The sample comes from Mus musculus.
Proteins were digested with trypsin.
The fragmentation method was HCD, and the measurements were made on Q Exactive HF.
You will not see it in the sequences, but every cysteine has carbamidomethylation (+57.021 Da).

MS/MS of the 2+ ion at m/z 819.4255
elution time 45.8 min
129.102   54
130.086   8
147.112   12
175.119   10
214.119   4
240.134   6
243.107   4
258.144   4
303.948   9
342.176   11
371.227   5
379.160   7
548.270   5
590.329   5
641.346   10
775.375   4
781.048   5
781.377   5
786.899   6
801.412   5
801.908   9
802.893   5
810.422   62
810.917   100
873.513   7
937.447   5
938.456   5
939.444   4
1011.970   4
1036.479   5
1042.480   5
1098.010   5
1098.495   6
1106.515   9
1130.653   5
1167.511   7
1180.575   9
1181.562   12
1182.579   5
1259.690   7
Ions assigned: precursor-NH3²⁺ at 810.917; precursor-H2O²⁺ at 810.422; y1 at 175.119; y11 at 1259.690; b3 at 379.160; y8 at 873.513; internal EK-H2O at 240.134; y5 at 590.329; internal ALVS at 371.227; y10 at 1130.653; internal EK at 258.144
Suggested sequence: QLDEKEALVSQLSR, carrying a sodium ion in place of a proton (+21.982 Da) at an undetermined site [0.40]